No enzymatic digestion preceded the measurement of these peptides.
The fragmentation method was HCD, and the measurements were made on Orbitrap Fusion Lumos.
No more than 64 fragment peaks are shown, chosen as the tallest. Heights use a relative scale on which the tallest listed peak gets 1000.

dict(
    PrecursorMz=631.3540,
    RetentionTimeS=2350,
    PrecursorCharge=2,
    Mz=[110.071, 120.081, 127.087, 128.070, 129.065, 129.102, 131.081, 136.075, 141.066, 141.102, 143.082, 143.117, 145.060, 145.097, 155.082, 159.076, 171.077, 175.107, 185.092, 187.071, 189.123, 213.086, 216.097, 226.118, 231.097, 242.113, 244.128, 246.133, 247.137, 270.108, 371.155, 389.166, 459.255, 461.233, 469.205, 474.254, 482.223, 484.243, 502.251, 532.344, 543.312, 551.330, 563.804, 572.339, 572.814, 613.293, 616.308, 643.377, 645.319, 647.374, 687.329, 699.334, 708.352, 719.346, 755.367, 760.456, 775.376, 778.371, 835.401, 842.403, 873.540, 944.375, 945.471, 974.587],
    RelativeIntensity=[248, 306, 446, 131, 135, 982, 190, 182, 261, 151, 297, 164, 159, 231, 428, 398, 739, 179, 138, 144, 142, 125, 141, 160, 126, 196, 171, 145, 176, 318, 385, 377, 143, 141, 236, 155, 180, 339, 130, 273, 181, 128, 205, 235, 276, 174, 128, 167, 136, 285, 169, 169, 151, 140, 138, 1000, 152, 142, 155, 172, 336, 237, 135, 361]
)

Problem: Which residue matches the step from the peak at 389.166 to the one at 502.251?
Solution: Subtraction gives 113.085, which matches the residue mass of leucine or isoleucine (L/I) (113.084).

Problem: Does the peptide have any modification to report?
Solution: No, none.

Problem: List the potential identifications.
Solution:
1) GTETIIDKSKAV (very strong, 99%)

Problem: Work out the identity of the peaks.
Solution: 760.456 y7; 159.076 b2; 371.155 b4-H2O; 389.166 b4; 974.587 y9; 484.243 b5-H2O; 873.540 y8; 270.108 b3-H2O; 647.374 y6; 572.814 b11²⁺; 532.344 y5; 141.066 b2-H2O; 563.804 b11-H2O²⁺; 131.081 a2; 543.312 y10-H2O²⁺; 474.254 a5; 459.255 internal DKSK; 189.123 y2; 502.251 b5

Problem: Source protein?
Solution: Hydroxymethylglutaryl-CoA synthase, mitochondrial (HMGCS2, P54868), residues 130 to 141.

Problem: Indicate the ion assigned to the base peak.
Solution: The peak at m/z 760.456 is the ion y7, which here means the last 7 residues (IDKSKAV), charge 1+.

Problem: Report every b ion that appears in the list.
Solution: b2, b4, b5 and b11.